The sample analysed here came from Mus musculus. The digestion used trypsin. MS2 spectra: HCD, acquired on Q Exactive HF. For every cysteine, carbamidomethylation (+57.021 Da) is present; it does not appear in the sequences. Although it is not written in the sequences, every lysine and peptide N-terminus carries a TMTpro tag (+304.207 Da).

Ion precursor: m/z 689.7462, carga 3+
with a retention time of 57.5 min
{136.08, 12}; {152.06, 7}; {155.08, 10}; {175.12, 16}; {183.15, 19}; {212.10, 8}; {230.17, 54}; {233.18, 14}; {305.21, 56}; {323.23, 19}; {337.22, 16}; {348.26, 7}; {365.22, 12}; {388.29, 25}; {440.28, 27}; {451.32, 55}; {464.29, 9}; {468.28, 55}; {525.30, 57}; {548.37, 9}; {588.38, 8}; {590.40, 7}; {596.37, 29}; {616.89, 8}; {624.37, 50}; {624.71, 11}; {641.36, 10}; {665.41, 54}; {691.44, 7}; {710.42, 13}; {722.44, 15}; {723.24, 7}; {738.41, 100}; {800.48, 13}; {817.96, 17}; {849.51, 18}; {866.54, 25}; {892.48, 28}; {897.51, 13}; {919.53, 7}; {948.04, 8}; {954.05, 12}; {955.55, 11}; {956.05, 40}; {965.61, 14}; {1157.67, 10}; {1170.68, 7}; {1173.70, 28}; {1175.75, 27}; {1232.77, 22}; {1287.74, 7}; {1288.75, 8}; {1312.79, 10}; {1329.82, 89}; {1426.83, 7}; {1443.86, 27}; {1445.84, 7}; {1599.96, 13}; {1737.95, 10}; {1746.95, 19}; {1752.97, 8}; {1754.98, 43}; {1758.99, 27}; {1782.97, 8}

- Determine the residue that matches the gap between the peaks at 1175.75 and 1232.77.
  Gap 57.02: glycine (G), residue mass 57.02.

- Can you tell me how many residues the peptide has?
  14 residues long.

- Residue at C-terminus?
  It is lysine (K).

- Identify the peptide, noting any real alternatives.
  YGVNPGPIVGTTRK
Probability: 99%
Not ruled out: none close

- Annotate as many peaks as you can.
  136.08 immonium Y
155.08 internal PG
212.10 internal NP
305.21 cleaved tag
365.22 internal PGPI
440.28 a1
451.32 y1
464.29 internal PGPIV
468.28 b1
525.30 b2
588.38 y8++
590.40 y2-NH3
596.37 a3
616.89 y9++
624.37 b3
665.41 y10++
691.44 y3-NH3
710.42 a4
722.44 y11++
738.41 b4
800.48 y13++
849.51 y5-NH3
866.54 y5
892.48 b6
965.61 y6
1175.75 y8
1232.77 y9
1312.79 y10-NH3
1329.82 y10
1426.83 y11-NH3
1443.86 y11
1599.96 y13

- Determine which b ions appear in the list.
  b1, b2, b3, b4 and b6.

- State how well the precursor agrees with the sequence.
  m/z (calc) = 689.7451; error = +1.7 ppm.

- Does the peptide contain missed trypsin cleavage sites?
  1: after R13.

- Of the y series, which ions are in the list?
  y1, y5, y6, y8, y9, y10, y11 and y13.